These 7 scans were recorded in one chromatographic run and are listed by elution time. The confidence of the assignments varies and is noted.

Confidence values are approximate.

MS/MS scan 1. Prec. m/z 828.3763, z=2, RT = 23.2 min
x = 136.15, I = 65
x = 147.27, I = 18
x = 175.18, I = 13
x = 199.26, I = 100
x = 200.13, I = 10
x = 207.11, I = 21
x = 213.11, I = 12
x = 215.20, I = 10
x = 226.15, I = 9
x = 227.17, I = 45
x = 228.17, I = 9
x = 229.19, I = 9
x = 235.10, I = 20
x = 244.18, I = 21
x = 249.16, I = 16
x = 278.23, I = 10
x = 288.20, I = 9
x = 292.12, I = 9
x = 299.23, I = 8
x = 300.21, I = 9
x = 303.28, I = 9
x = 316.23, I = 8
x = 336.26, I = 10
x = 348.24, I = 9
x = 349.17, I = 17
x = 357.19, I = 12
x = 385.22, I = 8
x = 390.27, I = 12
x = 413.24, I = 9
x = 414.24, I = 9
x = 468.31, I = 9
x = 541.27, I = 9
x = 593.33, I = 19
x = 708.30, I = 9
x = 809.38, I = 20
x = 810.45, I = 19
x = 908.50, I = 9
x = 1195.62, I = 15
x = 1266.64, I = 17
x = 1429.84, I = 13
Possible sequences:
1. IIYAGDDVTDEDAMK, 0.99
Formula: C70H110N16O28S
Backbone bonds with an ion: 10 of 14
Neutral mass: 1654.738 Da
Assignments:
x = 136.15, I = 65, assignment = Imm-Y
x = 147.27, I = 18, assignment = y1
x = 175.18, I = 13, assignment = none
x = 199.26, I = 100, assignment = a2
x = 200.13, I = 10, assignment = none
x = 207.11, I = 21, assignment = none
x = 213.11, I = 12, assignment = none
x = 215.20, I = 10, assignment = none
x = 226.15, I = 9, assignment = none
x = 227.17, I = 45, assignment = b2
x = 228.17, I = 9, assignment = none
x = 229.19, I = 9, assignment = none
x = 235.10, I = 20, assignment = none
x = 244.18, I = 21, assignment = none
x = 249.16, I = 16, assignment = none
x = 278.23, I = 10, assignment = y2
x = 288.20, I = 9, assignment = none
x = 292.12, I = 9, assignment = none
x = 299.23, I = 8, assignment = none
x = 300.21, I = 9, assignment = none
x = 303.28, I = 9, assignment = none
x = 316.23, I = 8, assignment = none
x = 336.26, I = 10, assignment = none
x = 348.24, I = 9, assignment = none
x = 349.17, I = 17, assignment = y3
x = 357.19, I = 12, assignment = none
x = 385.22, I = 8, assignment = none
x = 390.27, I = 12, assignment = b3
x = 413.24, I = 9, assignment = none
x = 414.24, I = 9, assignment = none
x = 468.31, I = 9, assignment = none
x = 541.27, I = 9, assignment = none
x = 593.33, I = 19, assignment = y5
x = 708.30, I = 9, assignment = y6
x = 809.38, I = 20, assignment = y7
x = 810.45, I = 19, assignment = none
x = 908.50, I = 9, assignment = y8
x = 1195.62, I = 15, assignment = y11
x = 1266.64, I = 17, assignment = y12
x = 1429.84, I = 13, assignment = y13

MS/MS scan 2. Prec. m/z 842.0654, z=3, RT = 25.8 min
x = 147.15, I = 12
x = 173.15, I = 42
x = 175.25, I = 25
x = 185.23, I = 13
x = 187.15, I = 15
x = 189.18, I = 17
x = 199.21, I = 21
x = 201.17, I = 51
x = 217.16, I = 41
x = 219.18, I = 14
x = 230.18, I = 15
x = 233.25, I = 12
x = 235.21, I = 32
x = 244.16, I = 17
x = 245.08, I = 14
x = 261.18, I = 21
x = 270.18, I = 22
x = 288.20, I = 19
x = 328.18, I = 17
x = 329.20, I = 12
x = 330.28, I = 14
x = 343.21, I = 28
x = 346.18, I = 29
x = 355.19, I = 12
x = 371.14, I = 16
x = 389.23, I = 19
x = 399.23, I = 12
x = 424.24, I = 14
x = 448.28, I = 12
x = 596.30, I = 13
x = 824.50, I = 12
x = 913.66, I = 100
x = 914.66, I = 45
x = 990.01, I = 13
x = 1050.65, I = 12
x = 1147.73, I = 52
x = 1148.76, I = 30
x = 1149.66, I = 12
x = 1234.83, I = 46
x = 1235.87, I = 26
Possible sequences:
1. AESEEGGEGSDEISPHPTNTVLLR, 0.90
Formula: C104H166N30O43
Backbone bonds with an ion: 7 of 23
Neutral mass: 2523.174 Da
Assignments:
x = 147.15, I = 12, assignment = none
x = 173.15, I = 42, assignment = a2
x = 175.25, I = 25, assignment = y1
x = 185.23, I = 13, assignment = none
x = 187.15, I = 15, assignment = none
x = 189.18, I = 17, assignment = none
x = 199.21, I = 21, assignment = none
x = 201.17, I = 51, assignment = b2
x = 217.16, I = 41, assignment = none
x = 219.18, I = 14, assignment = none
x = 230.18, I = 15, assignment = none
x = 233.25, I = 12, assignment = none
x = 235.21, I = 32, assignment = none
x = 244.16, I = 17, assignment = none
x = 245.08, I = 14, assignment = none
x = 261.18, I = 21, assignment = none
x = 270.18, I = 22, assignment = b3-H2O or y2-H2O
x = 288.20, I = 19, assignment = b3 or y2
x = 328.18, I = 17, assignment = none
x = 329.20, I = 12, assignment = none
x = 330.28, I = 14, assignment = none
x = 343.21, I = 28, assignment = none
x = 346.18, I = 29, assignment = none
x = 355.19, I = 12, assignment = none
x = 371.14, I = 16, assignment = none
x = 389.23, I = 19, assignment = a4
x = 399.23, I = 12, assignment = b4-H2O
x = 424.24, I = 14, assignment = none
x = 448.28, I = 12, assignment = none
x = 596.30, I = 13, assignment = none
x = 824.50, I = 12, assignment = none
x = 913.66, I = 100, assignment = y8
x = 914.66, I = 45, assignment = y8 13C
x = 990.01, I = 13, assignment = y19²⁺
x = 1050.65, I = 12, assignment = y9
x = 1147.73, I = 52, assignment = y10
x = 1148.76, I = 30, assignment = y10 13C
x = 1149.66, I = 12, assignment = none
x = 1234.83, I = 46, assignment = y11
x = 1235.87, I = 26, assignment = y11 13C

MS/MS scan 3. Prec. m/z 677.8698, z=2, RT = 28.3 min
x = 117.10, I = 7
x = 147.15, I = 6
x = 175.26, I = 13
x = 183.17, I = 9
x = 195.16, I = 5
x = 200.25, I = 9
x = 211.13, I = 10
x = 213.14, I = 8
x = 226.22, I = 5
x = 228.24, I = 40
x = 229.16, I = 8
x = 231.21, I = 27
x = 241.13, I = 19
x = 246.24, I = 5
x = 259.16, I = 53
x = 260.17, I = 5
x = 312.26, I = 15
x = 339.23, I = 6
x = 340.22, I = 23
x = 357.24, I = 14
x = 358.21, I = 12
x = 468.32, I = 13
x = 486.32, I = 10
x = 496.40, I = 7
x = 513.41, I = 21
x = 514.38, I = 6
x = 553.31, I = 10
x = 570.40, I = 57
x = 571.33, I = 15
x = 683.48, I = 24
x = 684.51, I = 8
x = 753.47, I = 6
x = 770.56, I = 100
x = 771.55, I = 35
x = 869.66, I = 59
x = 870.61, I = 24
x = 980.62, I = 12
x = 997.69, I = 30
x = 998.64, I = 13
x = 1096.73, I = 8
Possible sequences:
1. EEVQVSLGPQLR, 0.99
Formula: C58H99N17O20
Backbone bonds with an ion: 8 of 11
Neutral mass: 1353.725 Da
Assignments:
x = 117.10, I = 7, assignment = none
x = 147.15, I = 6, assignment = none
x = 175.26, I = 13, assignment = y1
x = 183.17, I = 9, assignment = none
x = 195.16, I = 5, assignment = none
x = 200.25, I = 9, assignment = none
x = 211.13, I = 10, assignment = none
x = 213.14, I = 8, assignment = none
x = 226.22, I = 5, assignment = none
x = 228.24, I = 40, assignment = none
x = 229.16, I = 8, assignment = none
x = 231.21, I = 27, assignment = a2
x = 241.13, I = 19, assignment = b2-H2O
x = 246.24, I = 5, assignment = none
x = 259.16, I = 53, assignment = b2
x = 260.17, I = 5, assignment = none
x = 312.26, I = 15, assignment = none
x = 339.23, I = 6, assignment = none
x = 340.22, I = 23, assignment = b3-H2O
x = 357.24, I = 14, assignment = none
x = 358.21, I = 12, assignment = b3
x = 468.32, I = 13, assignment = b4-H2O
x = 486.32, I = 10, assignment = b4
x = 496.40, I = 7, assignment = y4-NH3
x = 513.41, I = 21, assignment = y4
x = 514.38, I = 6, assignment = y4 13C
x = 553.31, I = 10, assignment = y5-NH3
x = 570.40, I = 57, assignment = y5
x = 571.33, I = 15, assignment = y5 13C
x = 683.48, I = 24, assignment = y6
x = 684.51, I = 8, assignment = y6 13C
x = 753.47, I = 6, assignment = y7-NH3
x = 770.56, I = 100, assignment = y7
x = 771.55, I = 35, assignment = y7 13C
x = 869.66, I = 59, assignment = y8
x = 870.61, I = 24, assignment = y8 13C
x = 980.62, I = 12, assignment = y9-NH3
x = 997.69, I = 30, assignment = y9
x = 998.64, I = 13, assignment = y9 13C
x = 1096.73, I = 8, assignment = y10

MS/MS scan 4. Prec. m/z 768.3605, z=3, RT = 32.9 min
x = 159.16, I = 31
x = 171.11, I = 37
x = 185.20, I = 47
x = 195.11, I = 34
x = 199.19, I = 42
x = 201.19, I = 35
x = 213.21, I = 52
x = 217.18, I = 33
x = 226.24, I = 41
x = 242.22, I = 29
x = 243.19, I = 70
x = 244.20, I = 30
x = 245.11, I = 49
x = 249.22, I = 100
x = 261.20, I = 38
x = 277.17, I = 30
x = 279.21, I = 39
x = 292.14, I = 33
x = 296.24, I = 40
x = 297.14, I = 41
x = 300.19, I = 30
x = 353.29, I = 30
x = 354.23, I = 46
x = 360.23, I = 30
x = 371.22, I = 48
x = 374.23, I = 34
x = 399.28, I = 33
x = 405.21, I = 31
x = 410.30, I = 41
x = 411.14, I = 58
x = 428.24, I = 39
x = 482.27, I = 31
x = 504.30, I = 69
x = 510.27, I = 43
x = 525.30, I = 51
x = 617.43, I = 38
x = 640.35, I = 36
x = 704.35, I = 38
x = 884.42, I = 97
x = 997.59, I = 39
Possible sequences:
1. LYQGAGGGVPPTGGDDEDLKDEL, 0.90
Formula: C98H151N25O39
Backbone bonds with an ion: 7 of 22
Neutral mass: 2302.060 Da
Assignments:
x = 159.16, I = 31, assignment = none
x = 171.11, I = 37, assignment = none
x = 185.20, I = 47, assignment = none
x = 195.11, I = 34, assignment = none
x = 199.19, I = 42, assignment = none
x = 201.19, I = 35, assignment = none
x = 213.21, I = 52, assignment = none
x = 217.18, I = 33, assignment = none
x = 226.24, I = 41, assignment = none
x = 242.22, I = 29, assignment = none
x = 243.19, I = 70, assignment = none
x = 244.20, I = 30, assignment = none
x = 245.11, I = 49, assignment = none
x = 249.22, I = 100, assignment = a2
x = 261.20, I = 38, assignment = y2
x = 277.17, I = 30, assignment = b2
x = 279.21, I = 39, assignment = none
x = 292.14, I = 33, assignment = none
x = 296.24, I = 40, assignment = none
x = 297.14, I = 41, assignment = none
x = 300.19, I = 30, assignment = y5-H2O²⁺
x = 353.29, I = 30, assignment = none
x = 354.23, I = 46, assignment = none
x = 360.23, I = 30, assignment = none
x = 371.22, I = 48, assignment = none
x = 374.23, I = 34, assignment = none
x = 399.28, I = 33, assignment = none
x = 405.21, I = 31, assignment = b3
x = 410.30, I = 41, assignment = none
x = 411.14, I = 58, assignment = none
x = 428.24, I = 39, assignment = none
x = 482.27, I = 31, assignment = none
x = 504.30, I = 69, assignment = y4
x = 510.27, I = 43, assignment = none
x = 525.30, I = 51, assignment = none
x = 617.43, I = 38, assignment = y5
x = 640.35, I = 36, assignment = none
x = 704.35, I = 38, assignment = b8
x = 884.42, I = 97, assignment = none
x = 997.59, I = 39, assignment = b11

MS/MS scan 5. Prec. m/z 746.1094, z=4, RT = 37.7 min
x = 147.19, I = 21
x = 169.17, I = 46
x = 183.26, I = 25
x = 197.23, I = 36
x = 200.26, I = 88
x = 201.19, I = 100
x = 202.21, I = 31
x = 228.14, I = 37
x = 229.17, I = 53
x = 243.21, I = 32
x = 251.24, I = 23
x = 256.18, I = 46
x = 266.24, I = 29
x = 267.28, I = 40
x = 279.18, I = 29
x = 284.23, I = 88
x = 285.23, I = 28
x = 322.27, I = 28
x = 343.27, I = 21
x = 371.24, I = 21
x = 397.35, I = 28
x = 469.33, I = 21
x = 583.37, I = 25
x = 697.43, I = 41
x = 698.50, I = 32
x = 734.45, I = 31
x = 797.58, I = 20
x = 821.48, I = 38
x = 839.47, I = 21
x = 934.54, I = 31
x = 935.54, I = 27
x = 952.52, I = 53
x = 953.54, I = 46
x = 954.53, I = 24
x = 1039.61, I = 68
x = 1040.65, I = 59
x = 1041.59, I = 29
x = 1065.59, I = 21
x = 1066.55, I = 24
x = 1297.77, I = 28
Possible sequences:
1. NLNQHSGSNLYDIEGSNVDQVNWLHK, 0.90
Formula: C128H193N39O44
Backbone bonds with an ion: 9 of 25
Neutral mass: 2980.408 Da
Assignments:
x = 147.19, I = 21, assignment = y1
x = 169.17, I = 46, assignment = none
x = 183.26, I = 25, assignment = none
x = 197.23, I = 36, assignment = none
x = 200.26, I = 88, assignment = a2
x = 201.19, I = 100, assignment = none
x = 202.21, I = 31, assignment = none
x = 228.14, I = 37, assignment = b2
x = 229.17, I = 53, assignment = none
x = 243.21, I = 32, assignment = none
x = 251.24, I = 23, assignment = none
x = 256.18, I = 46, assignment = none
x = 266.24, I = 29, assignment = y2-H2O
x = 267.28, I = 40, assignment = none
x = 279.18, I = 29, assignment = none
x = 284.23, I = 88, assignment = y2
x = 285.23, I = 28, assignment = none
x = 322.27, I = 28, assignment = none
x = 343.27, I = 21, assignment = none
x = 371.24, I = 21, assignment = none
x = 397.35, I = 28, assignment = y3
x = 469.33, I = 21, assignment = none
x = 583.37, I = 25, assignment = y4
x = 697.43, I = 41, assignment = y5
x = 698.50, I = 32, assignment = none
x = 734.45, I = 31, assignment = none
x = 797.58, I = 20, assignment = none
x = 821.48, I = 38, assignment = none
x = 839.47, I = 21, assignment = none
x = 934.54, I = 31, assignment = none
x = 935.54, I = 27, assignment = none
x = 952.52, I = 53, assignment = b9
x = 953.54, I = 46, assignment = none
x = 954.53, I = 24, assignment = none
x = 1039.61, I = 68, assignment = y8
x = 1040.65, I = 59, assignment = none
x = 1041.59, I = 29, assignment = none
x = 1065.59, I = 21, assignment = b10
x = 1066.55, I = 24, assignment = none
x = 1297.77, I = 28, assignment = none

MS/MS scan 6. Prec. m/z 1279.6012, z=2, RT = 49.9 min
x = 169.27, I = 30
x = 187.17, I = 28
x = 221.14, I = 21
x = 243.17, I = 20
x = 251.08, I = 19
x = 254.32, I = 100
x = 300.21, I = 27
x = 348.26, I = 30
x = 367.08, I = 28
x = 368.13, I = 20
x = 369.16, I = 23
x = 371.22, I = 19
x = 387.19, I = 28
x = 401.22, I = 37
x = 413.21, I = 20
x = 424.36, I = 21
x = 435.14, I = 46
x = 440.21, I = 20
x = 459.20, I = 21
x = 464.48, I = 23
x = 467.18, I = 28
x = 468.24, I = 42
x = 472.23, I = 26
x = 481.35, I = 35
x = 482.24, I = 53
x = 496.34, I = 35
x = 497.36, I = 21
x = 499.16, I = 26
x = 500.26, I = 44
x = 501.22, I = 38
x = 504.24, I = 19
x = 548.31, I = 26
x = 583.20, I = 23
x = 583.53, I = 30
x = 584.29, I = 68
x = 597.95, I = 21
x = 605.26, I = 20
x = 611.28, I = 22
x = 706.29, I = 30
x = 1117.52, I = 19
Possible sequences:
1. DVYGYVLDETSAEGSDFVDHLVK, 0.60
2. something else, 0.40
Neutral mass: 2557.188 Da
Assignments:
x = 169.27, I = 30, assignment = none
x = 187.17, I = 28, assignment = a2
x = 221.14, I = 21, assignment = none
x = 243.17, I = 20, assignment = none
x = 251.08, I = 19, assignment = none
x = 254.32, I = 100, assignment = none
x = 300.21, I = 27, assignment = none
x = 348.26, I = 30, assignment = none
x = 367.08, I = 28, assignment = none
x = 368.13, I = 20, assignment = none
x = 369.16, I = 23, assignment = none
x = 371.22, I = 19, assignment = none
x = 387.19, I = 28, assignment = none
x = 401.22, I = 37, assignment = none
x = 413.21, I = 20, assignment = none
x = 424.36, I = 21, assignment = none
x = 435.14, I = 46, assignment = b4
x = 440.21, I = 20, assignment = none
x = 459.20, I = 21, assignment = none
x = 464.48, I = 23, assignment = none
x = 467.18, I = 28, assignment = none
x = 468.24, I = 42, assignment = none
x = 472.23, I = 26, assignment = none
x = 481.35, I = 35, assignment = none
x = 482.24, I = 53, assignment = none
x = 496.34, I = 35, assignment = y4
x = 497.36, I = 21, assignment = none
x = 499.16, I = 26, assignment = none
x = 500.26, I = 44, assignment = none
x = 501.22, I = 38, assignment = none
x = 504.24, I = 19, assignment = none
x = 548.31, I = 26, assignment = none
x = 583.20, I = 23, assignment = none
x = 583.53, I = 30, assignment = none
x = 584.29, I = 68, assignment = none
x = 597.95, I = 21, assignment = none
x = 605.26, I = 20, assignment = none
x = 611.28, I = 22, assignment = y5
x = 706.29, I = 30, assignment = none
x = 1117.52, I = 19, assignment = none

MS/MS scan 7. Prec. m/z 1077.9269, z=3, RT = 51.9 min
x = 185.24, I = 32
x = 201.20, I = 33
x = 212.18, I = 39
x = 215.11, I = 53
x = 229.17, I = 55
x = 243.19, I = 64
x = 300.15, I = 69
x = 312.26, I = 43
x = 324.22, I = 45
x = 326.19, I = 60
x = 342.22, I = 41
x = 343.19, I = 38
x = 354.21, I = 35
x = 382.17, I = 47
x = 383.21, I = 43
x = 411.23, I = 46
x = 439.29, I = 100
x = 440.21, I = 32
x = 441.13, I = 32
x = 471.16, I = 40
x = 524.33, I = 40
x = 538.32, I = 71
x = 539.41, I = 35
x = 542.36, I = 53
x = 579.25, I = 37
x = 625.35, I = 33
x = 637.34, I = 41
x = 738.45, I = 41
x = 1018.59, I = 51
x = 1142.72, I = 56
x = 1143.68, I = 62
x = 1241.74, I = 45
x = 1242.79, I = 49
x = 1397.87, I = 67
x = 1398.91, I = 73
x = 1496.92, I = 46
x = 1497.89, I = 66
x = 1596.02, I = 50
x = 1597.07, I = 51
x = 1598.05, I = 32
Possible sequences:
1. EIVEAVTILETPPMIVVGVVGYIETPHGLR, 0.90
Formula: C148H243N35O43S
Backbone bonds with an ion: 8 of 29
Neutral mass: 3230.759 Da
Assignments:
x = 185.24, I = 32, assignment = none
x = 201.20, I = 33, assignment = none
x = 212.18, I = 39, assignment = none
x = 215.11, I = 53, assignment = none
x = 229.17, I = 55, assignment = none
x = 243.19, I = 64, assignment = b2
x = 300.15, I = 69, assignment = none
x = 312.26, I = 43, assignment = none
x = 324.22, I = 45, assignment = b3-H2O
x = 326.19, I = 60, assignment = none
x = 342.22, I = 41, assignment = b3
x = 343.19, I = 38, assignment = none
x = 354.21, I = 35, assignment = none
x = 382.17, I = 47, assignment = none
x = 383.21, I = 43, assignment = none
x = 411.23, I = 46, assignment = none
x = 439.29, I = 100, assignment = none
x = 440.21, I = 32, assignment = none
x = 441.13, I = 32, assignment = none
x = 471.16, I = 40, assignment = none
x = 524.33, I = 40, assignment = b5-H2O
x = 538.32, I = 71, assignment = none
x = 539.41, I = 35, assignment = none
x = 542.36, I = 53, assignment = b5
x = 579.25, I = 37, assignment = none
x = 625.35, I = 33, assignment = none
x = 637.34, I = 41, assignment = none
x = 738.45, I = 41, assignment = none
x = 1018.59, I = 51, assignment = none
x = 1142.72, I = 56, assignment = y10
x = 1143.68, I = 62, assignment = none
x = 1241.74, I = 45, assignment = y11
x = 1242.79, I = 49, assignment = none
x = 1397.87, I = 67, assignment = y13
x = 1398.91, I = 73, assignment = y13 13C
x = 1496.92, I = 46, assignment = y14
x = 1497.89, I = 66, assignment = none
x = 1596.02, I = 50, assignment = y15
x = 1597.07, I = 51, assignment = y15 13C
x = 1598.05, I = 32, assignment = none

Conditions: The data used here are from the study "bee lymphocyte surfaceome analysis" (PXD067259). The sample comes from Apis mellifera. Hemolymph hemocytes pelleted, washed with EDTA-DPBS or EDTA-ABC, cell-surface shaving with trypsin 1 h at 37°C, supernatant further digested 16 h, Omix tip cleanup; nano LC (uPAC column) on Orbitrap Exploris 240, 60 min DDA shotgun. The sample: material: hemocytes; extract: cell-surface tryptic shaving peptides. Protease: trypsin. The instrument was Orbitrap Exploris 240, and the fragmentation method was HCD. The fragment scans are low resolution (about ±0.5 m/z).